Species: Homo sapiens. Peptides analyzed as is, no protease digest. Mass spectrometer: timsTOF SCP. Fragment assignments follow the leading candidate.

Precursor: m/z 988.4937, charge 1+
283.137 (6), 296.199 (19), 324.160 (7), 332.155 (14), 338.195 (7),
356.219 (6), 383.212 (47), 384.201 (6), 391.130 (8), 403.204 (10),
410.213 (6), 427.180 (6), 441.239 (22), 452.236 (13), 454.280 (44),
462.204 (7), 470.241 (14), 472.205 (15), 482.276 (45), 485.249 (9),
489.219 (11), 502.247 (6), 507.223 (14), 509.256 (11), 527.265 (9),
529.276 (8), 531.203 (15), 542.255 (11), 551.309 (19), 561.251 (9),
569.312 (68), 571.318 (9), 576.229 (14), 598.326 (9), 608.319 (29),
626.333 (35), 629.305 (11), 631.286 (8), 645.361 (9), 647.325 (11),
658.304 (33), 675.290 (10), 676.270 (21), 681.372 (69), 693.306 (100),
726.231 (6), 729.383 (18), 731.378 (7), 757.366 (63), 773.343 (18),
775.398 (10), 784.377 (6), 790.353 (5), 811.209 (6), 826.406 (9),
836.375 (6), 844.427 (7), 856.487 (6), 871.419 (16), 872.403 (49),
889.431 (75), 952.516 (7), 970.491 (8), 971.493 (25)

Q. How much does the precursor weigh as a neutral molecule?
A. It is 987.486 Da, since (m/z − 1.00728) × 1 gives that value.

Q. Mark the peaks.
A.
296.199: b3
383.212: int PVW
454.280: a4
470.241: int PVWS
482.276: b4
489.219: y5-H2O
507.223: y5
527.265: int PVWSG
569.312: b5
608.319: b6-H2O
626.333: b6
658.304: int PVWSGM
675.290: y6-H2O
693.306: y6
729.383: a7
757.366: b7
871.419: b8
872.403: y8-NH3
889.431: y8
970.491: precursor-H2O

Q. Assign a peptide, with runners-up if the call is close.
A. VPVWSGMNV
How sure: very strong, 99%

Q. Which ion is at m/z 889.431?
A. That peak, m/z 889.431, is y8: the last 8 residues (PVWSGMNV), charge 1+.

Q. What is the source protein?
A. L-lactate dehydrogenase A chain (LDHA, P00338), residues 198 to 206.

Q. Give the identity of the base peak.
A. The annotation at m/z 693.306 is y6, which stands for the last 6 residues (WSGMNV), charge 1+.